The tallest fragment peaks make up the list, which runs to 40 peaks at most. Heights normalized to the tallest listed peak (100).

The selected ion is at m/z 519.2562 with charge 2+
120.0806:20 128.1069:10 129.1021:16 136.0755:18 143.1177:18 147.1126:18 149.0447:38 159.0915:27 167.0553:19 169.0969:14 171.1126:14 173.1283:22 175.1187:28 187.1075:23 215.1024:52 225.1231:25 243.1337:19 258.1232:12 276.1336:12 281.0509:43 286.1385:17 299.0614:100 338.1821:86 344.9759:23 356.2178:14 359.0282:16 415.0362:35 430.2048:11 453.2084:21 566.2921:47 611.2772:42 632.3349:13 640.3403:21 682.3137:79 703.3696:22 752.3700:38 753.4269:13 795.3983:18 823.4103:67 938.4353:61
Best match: VDAWIDYR (confident)
Molecular formula: C48H68N12O14; Calculated mass: 1036.4978 Da; Precursor error: +0.1 ppm; Bond coverage: 7 of 7; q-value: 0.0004; Order not fixed by the main ion series: none
Fragment annotation: 338.1821 [y2+], 682.3137 [b6-H2O+], 823.4103 [y6+], 938.4353 [y7+], 215.1024 [b2+], 566.2921 [y4+], 752.3700 [y5+], 175.1187 [y1+], 159.0915 [immonium W], 187.1075 [a2+], 453.2084 [y3+], 136.0755 [immonium Y], 286.1385 [b3+], 258.1232 [internal AW]

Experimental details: The sample was sourced from Nicotiana benthamiana. Recorded for this sample: material: leaf nuclear fractions and isolated Cajal bodies; extract: fluorescence-activated sorted nuclei and particles, crosslink reversed; method: label-free, Orbitrap Exploris 480, top20 HCD; pooled peak list. enzyme=trypsin. Fragment peaks have been charge-reduced to 1+ wherever their charge could be determined.